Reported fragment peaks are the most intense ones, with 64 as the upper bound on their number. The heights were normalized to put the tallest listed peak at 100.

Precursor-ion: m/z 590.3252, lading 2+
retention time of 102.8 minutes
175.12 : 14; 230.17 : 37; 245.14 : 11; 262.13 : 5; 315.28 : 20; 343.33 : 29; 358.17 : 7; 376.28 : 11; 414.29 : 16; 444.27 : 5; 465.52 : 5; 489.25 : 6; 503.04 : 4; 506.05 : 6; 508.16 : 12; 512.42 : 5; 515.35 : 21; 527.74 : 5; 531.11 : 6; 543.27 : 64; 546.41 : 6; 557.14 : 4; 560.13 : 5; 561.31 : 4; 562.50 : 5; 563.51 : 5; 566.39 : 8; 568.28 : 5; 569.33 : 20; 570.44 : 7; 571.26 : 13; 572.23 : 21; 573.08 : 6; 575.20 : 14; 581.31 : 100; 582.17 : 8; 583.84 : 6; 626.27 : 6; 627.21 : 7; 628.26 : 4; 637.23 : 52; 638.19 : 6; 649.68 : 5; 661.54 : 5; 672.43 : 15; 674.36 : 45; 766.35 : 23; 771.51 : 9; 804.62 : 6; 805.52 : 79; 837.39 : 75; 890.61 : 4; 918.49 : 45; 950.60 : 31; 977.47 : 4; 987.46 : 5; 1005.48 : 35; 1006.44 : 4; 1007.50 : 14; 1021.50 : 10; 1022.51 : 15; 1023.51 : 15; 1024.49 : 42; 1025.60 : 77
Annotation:
* 175.12 = y1 +R
* 262.13 = y2 +S
* 637.23 = y5 +MML
* 766.35 = y6 +E
* 837.39 = y7 +A
* 343.33 = b1 +(tmt)-L
* 414.29 = b2 +A
* 543.27 = b3 +E
* 674.36 = b4 +M
* 805.52 = b5 +M
* 918.49 = b6 +L
* 1005.48 = b7 +S
* 245.14 = y2-NH3
* 358.17 = y3-NH3
* 489.25 = y4-NH3
* 987.46 = b7-H2O
* 315.28 = a1
* 515.35 = a3
* 581.31 = precursor-H2O^2
* 638.19 = y5 M+1
* 1006.44 = b7 M+1
First choice: (tmt)-LAEMMLSR (very high)
Modifications: a TMT 6/10/11-plex tag on the N-terminus
Formula: C47[13C]4H91N12[15N]O14S2
Calculated monoisotopic mass: 1178.6354 Da
Matched intensity: 57%
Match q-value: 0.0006
Organism: Paratrimastix pyriformis
Observed mass: 1178.636 Da

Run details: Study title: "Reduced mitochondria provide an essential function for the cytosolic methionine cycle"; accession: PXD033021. Species of origin: Paratrimastix pyriformis. Conditions of this sample: material: cells; tmt channels: differential centrifugation subcellular fractions (LOPIT). Protease: trypsin. The fragmentation method was CID, and the measurements were made on Orbitrap Fusion. Low-resolution MS/MS; allow 0.5 m/z on fragment masses.